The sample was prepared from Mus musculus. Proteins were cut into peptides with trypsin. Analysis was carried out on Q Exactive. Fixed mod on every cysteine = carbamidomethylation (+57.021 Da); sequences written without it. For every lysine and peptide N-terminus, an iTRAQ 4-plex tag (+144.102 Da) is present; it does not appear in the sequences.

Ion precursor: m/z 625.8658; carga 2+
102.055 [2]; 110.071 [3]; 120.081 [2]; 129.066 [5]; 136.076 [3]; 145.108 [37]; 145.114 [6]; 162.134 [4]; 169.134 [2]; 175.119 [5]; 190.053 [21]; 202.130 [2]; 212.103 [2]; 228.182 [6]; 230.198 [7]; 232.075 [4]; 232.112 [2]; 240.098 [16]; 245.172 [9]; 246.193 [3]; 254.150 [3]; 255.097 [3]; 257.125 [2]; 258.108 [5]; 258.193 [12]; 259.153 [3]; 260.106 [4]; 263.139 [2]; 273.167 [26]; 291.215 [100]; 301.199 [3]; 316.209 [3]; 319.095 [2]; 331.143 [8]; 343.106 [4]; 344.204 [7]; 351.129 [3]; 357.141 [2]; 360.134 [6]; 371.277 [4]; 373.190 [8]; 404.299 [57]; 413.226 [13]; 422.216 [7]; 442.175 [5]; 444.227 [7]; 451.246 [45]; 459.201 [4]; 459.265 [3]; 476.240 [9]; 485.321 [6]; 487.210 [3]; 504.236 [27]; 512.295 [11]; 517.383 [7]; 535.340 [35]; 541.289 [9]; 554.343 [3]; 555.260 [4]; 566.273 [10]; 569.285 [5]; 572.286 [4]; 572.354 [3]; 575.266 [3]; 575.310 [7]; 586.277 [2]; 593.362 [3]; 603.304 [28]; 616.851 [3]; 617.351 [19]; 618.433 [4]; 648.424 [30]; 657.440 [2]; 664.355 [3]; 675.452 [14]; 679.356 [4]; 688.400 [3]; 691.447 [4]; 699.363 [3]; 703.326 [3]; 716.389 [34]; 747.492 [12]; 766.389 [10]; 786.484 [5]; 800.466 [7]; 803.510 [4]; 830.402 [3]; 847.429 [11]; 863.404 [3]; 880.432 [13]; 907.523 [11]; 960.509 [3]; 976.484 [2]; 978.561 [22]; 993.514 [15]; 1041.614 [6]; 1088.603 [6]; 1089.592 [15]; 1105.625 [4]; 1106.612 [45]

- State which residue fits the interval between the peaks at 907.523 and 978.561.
  Gap: 71.038 | Match: alanine (A) | Residue mass: 71.037

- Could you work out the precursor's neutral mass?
  1249.717 Da = 2 × (m/z − 1.00728).

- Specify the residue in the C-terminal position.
  K (lysine).

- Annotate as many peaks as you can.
  tag ion = 145.108; int AC = 232.075; int CV-CO = 232.112; a1+ = 245.172; int CV = 260.106; b1+ = 273.167; y1+ = 291.215; a2+ = 316.209; int ACV = 331.143; b2+ = 344.204; int CVL = 373.190; y2+ = 404.299; int ACVL = 444.227; a3+ = 476.240; b3-NH3+ = 487.210; b3+ = 504.236; y3+ = 535.340; a4+ = 575.310; b4-NH3+ = 586.277; b4+ = 603.304; parent-NH3++ = 617.351; y4+ = 648.424; b5-NH3+ = 699.363; b5+ = 716.389; y5+ = 747.492; b6-NH3+ = 830.402; b6+ = 847.429; y6+ = 907.523; b7+ = 960.509; y7+ = 978.561

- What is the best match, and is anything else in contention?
  QACVLMIK
Estimated confidence: 99%

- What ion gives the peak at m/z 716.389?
  At m/z 716.389: b5+, corresponding to the first 5 residues (QACVL), charge 1+.